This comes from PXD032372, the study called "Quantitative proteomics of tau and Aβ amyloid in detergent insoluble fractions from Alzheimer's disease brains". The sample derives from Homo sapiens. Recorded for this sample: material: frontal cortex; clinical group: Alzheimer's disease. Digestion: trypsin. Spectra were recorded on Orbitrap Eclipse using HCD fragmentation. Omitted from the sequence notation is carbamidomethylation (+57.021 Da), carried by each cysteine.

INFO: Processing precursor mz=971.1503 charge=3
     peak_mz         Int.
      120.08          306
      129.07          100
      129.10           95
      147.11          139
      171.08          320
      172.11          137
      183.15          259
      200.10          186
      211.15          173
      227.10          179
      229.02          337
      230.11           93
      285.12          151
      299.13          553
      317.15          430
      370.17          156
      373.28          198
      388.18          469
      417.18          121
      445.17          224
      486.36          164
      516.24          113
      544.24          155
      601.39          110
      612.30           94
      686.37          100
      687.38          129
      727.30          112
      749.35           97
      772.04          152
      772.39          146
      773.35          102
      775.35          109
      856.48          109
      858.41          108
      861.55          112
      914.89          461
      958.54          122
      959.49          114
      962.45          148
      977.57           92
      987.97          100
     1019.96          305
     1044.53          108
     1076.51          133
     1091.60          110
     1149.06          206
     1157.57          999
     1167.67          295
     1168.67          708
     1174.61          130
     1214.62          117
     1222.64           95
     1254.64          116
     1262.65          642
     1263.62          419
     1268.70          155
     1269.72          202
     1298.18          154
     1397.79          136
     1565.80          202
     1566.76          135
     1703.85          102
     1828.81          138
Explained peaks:
147.11: y1
373.28: y3
486.36: y4
601.39: y5
861.55: y7
1091.60: y9
1222.64: y10
1565.80: y13
987.97: y17²⁺
1044.53: y18²⁺
1157.57: y20²⁺
1262.65: y22²⁺
1298.18: y23²⁺
317.15: b3
388.18: b4
129.10: y1-H2O
1149.06: y20-NH3²⁺
171.08: b2-H2O
299.13: b3-H2O
370.17: b4-H2O
772.39: b15-H2O²⁺
172.11: internal QA-CO
183.15: internal PL-CO
200.10: internal QA
211.15: internal PL
227.10: internal PE
230.11: internal TQ
612.30: internal PEISNA
120.08: imm F
First choice: STQAPLPEISNAHSQQMDDLFDILIK
Assignment confidence: 0.99
Other candidates: none found
Mods: none
Elemental formula: C127H203N33O43S
Monoisotopic mass: 2910.4433 Da
Precursor error: -4.9 ppm
Explained intensity: 53%
Bonds covered: 13 of 25
Protein: Myocardin-related transcription factor B (MRTFB, Q9ULH7)
Location: 883-908
Taxon: Homo sapiens